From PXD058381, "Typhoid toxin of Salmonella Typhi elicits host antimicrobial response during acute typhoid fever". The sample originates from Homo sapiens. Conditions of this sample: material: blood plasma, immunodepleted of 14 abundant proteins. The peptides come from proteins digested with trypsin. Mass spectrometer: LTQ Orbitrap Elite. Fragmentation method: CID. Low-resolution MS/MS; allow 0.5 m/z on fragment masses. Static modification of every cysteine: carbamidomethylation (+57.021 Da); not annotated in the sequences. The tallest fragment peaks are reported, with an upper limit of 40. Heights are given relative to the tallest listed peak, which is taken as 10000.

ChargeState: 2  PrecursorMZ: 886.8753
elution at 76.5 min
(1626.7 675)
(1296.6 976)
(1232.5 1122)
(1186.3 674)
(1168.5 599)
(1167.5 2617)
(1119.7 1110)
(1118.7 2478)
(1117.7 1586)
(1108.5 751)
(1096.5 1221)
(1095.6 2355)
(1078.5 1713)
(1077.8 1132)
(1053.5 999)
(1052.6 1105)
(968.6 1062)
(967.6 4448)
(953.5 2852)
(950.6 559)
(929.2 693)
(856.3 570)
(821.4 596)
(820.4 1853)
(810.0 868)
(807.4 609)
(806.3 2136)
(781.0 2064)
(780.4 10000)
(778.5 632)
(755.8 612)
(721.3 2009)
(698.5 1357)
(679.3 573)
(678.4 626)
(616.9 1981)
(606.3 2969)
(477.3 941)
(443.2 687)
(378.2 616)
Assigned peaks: 477.3 y4, 606.3 y5, 721.3 y6, 820.4 y7, 967.6 y8, 1095.6 y9, 1232.5 y10, 616.9 y10^2, 698.5 y11^2, 755.8 y12^2, 378.2 b3, 678.4 b5, 806.3 b6, 953.5 b7, 1052.6 b8, 1167.5 b9, 1296.6 b10, 1626.7 b13, 950.6 y8-17, 1078.5 y9-17, 778.5 a6, 807.4 b6 M+1, 821.4 y7 M+1, 968.6 y8 M+1, 1096.5 y9 M+1, 1168.5 b9 M+1
Peptide candidates: {"(fo)-SFDYHQFVDETNDK": "75%", "S(fo)FDYHQFVDETNDK": "10%"}
Source protein: Apolipoprotein B-100 (APOB, P04114)
Position in protein: 2429-2442